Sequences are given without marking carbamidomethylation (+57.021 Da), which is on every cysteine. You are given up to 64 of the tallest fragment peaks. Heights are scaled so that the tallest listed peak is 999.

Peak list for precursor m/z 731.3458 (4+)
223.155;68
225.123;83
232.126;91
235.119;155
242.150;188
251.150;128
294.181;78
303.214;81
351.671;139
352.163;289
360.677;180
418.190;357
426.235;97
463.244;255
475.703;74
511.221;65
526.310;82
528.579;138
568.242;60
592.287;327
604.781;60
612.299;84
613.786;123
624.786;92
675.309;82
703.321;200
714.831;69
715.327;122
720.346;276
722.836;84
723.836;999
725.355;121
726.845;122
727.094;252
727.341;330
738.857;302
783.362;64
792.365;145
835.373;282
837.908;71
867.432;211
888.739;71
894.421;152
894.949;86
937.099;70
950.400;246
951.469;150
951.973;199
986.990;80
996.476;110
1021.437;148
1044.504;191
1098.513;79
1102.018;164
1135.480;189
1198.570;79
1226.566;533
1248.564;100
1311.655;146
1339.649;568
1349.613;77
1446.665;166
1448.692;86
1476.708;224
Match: LQQRPEDETELHPTLNADDQECKR
Match confidence: 99%
Elemental formula: C119H192N38O46S
Monoisotopic mass: 2921.3574 Da
Mass error: -1.1 ppm
Explained intensity: 93%
Bond coverage: 18 of 23
Protein: Serine-protein kinase ATM (ATM, Q13315)
Protein positions: 2970-2993
Species: Homo sapiens
Neutral mass: 2921.354 Da
Specificity: one end was not made by the enzyme
Order taken from the database: Q3-R4, P5-D7, T9-E10, K23-R24
Annotated peaks: 303.214 [y2], 463.244 [y3], 232.126 [y3^2], 592.287 [y4], 720.346 [y5], 360.677 [y5^2], 835.373 [y6], 418.190 [y6^2], 950.400 [y7], 475.703 [y7^2], 1021.437 [y8], 511.221 [y8^2], 1135.480 [y9], 568.242 [y9^2], 1248.564 [y10], 624.786 [y10^2], 1349.613 [y11], 675.309 [y11^2], 1446.665 [y12], 723.836 [y12^2], 792.365 [y13^2], 528.579 [y13^3], 937.099 [y23^3], 242.150 [b2], 526.310 [b4], 867.432 [b7], 996.476 [b8], 1226.566 [b10], 613.786 [b10^2], 1339.649 [b11], 1476.708 [b12], 738.857 [b12^2], 837.908 [b14^2], 951.469 [b16^2], 986.990 [b17^2], 1044.504 [b18^2], 1102.018 [b19^2], 703.321 [y5-NH3], 351.671 [y5-H2O^2], 352.163 [y5-NH3^2], 714.831 [y12-H2O^2], 715.327 [y12-NH3^2], 783.362 [y13-H2O^2], 225.123 [b2-NH3], 604.781 [b10-H2O^2], 1198.570 [a10], 1311.655 [a11], 726.845 [prec-H2O^4], 727.094 [prec-NH3^4], 223.155 [int LH-CO], 235.119 [int HP], 251.150 [int LH], 426.235 [int PTLN], 612.299 [int PTLNAD], 727.341 [prec-NH3^4 M+1], 951.973 [b16^2 M+1]

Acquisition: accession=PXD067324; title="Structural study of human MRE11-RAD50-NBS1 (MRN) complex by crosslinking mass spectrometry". The sample was prepared from Homo sapiens. Crosslinking mass spectrometry of purified recombinant human MRE11-RAD50-NBS1 (MRN) complex bound to DNA in the presence of ATM, to support cryo-EM structural models of DNA end sensing. One crosslinked gel sample was injected twice with two stepped collision energy settings. Sample conditions: material: purified recombinant MRN complex with ATM and DNA; strain: Expi293F (expression host); treatment: BS3 crosslinking with 80 bp dsDNA, ATP and ATM; extract: in-gel trypsin digest. Proteins were proteolysed with trypsin. Note that the instrument was Orbitrap Exploris 480. Fragments with a clear isotope pattern were recalculated as singly charged ions.